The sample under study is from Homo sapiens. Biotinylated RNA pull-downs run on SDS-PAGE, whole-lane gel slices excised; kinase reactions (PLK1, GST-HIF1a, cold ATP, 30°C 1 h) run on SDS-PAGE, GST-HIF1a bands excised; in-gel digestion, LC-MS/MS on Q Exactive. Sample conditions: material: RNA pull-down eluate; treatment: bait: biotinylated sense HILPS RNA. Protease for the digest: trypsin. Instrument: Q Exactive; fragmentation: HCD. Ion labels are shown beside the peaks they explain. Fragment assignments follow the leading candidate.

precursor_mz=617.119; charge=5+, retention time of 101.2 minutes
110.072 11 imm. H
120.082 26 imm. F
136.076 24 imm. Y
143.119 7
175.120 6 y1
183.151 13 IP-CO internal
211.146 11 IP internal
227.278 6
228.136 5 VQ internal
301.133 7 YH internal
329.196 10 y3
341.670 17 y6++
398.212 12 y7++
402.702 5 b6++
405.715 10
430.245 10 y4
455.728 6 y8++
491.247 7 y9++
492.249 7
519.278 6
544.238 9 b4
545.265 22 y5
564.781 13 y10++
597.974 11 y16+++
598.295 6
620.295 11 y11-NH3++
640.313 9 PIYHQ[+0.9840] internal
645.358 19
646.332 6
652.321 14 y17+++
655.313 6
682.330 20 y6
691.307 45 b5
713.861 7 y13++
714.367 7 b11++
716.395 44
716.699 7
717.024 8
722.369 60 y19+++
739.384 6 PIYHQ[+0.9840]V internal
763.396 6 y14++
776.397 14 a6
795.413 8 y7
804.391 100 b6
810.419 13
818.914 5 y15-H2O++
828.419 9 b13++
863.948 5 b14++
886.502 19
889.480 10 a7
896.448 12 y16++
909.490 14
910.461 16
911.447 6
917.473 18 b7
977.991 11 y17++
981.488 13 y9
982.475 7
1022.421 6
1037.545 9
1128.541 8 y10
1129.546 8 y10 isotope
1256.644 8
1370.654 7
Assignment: EREEFLIPIYHQ[+0.9840]VAVQFADLHDTPGR
Match probability: 0.98
Lower-ranked matches: none
Mods: deamidation on Q12
Calculated monoisotopic mass: 3080.5356 Da
Intensity explained: 73%
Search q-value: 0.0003
Taxon: Homo sapiens
Neutral mass: 3080.559 Da
Residues the ladder does not order: E1-E4, P8-I9, V15-Q16, P24-G25